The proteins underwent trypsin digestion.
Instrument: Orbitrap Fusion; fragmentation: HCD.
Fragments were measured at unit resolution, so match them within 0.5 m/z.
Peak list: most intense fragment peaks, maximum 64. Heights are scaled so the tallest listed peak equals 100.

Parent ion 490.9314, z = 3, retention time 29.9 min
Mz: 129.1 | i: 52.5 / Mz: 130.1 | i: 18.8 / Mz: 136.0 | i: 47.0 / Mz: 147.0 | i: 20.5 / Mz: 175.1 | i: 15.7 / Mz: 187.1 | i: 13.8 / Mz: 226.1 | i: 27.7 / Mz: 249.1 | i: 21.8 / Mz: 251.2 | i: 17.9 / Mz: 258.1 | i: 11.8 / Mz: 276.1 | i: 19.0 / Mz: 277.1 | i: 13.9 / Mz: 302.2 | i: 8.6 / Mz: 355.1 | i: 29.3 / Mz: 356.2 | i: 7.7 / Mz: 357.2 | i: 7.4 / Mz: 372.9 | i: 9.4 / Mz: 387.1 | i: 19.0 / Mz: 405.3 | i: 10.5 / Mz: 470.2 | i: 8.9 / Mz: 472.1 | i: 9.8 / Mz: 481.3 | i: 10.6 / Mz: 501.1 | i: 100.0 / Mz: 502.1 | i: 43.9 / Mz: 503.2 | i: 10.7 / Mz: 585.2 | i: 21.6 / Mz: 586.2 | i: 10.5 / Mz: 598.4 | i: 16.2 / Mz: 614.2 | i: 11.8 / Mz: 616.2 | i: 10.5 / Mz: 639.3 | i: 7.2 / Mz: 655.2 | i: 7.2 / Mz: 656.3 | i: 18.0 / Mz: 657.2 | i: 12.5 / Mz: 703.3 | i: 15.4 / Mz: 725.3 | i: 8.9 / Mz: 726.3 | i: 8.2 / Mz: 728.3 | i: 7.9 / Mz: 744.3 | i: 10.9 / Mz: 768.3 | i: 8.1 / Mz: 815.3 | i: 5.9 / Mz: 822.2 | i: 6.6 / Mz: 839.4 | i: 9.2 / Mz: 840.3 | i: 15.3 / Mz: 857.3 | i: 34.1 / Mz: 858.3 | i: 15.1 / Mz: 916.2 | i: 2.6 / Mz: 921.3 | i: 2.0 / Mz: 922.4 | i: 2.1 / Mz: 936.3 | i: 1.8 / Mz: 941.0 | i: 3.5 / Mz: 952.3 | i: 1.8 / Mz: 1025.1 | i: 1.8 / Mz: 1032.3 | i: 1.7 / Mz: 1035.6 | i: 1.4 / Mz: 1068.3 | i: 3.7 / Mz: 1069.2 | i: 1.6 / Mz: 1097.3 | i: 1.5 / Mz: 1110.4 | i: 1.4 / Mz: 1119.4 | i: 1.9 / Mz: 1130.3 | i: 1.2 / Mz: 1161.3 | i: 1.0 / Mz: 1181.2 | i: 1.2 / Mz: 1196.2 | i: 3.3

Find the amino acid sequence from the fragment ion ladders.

Precursor: m/z 490.9314; charge: 3+; neutral mass: 1469.772 Da.

y series, read from the C-terminus, starting from water plus a proton (19.018):
y1 147.0: +128.0 = K/Q
y2 276.1: +129.1 = E
y4 501.1: +225.0 = possibly K/Q + P (order not shown)
y5 614.2: +113.1 = L/I
y6 728.3: +114.1 = N
y7 815.3: +87.0 = S
Subtracting the last y ion from MH+: 655.5 = a gap, left open

b ions, from the N-terminus, starting at a proton (1.007):
b 355.1: +354.1 = a gap, left open
b 470.2: +115.1 = D
b 585.2: +115.0 = D
b 656.3: +71.1 = A
b 857.3: +201.0 = possibly N + S (order not shown)

From these steps alone: <354.1>DDASNL<225.0>E(K/Q). L stands for leucine or isoleucine, which have the same mass.

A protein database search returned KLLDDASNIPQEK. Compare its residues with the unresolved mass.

- KLL: calculated 354.263, observed 354.1
- PQ: calculated 225.111, observed 225.0
Calculated mass 1469.773 Da; observed 1469.772 Da.

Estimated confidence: firm, 99%
Assignments: {"129.1": "y1-H2O", "147.0": "y1", "251.2": "y4(2+)", "258.1": "y2-H2O", "276.1": "y2", "355.1": "b3", "356.2": "b3+i", "387.1": "y3-NH3", "470.2": "b4", "501.1": "y4", "502.1": "y4+i", "585.2": "b5", "586.2": "b5+i", "598.4": "b11(2+)", "614.2": "y5", "639.3": "b6-NH3", "656.3": "b6", "725.3": "b7-H2O", "728.3": "y6", "815.3": "y7", "840.3": "b8-NH3", "857.3": "b8", "858.3": "b8+i"}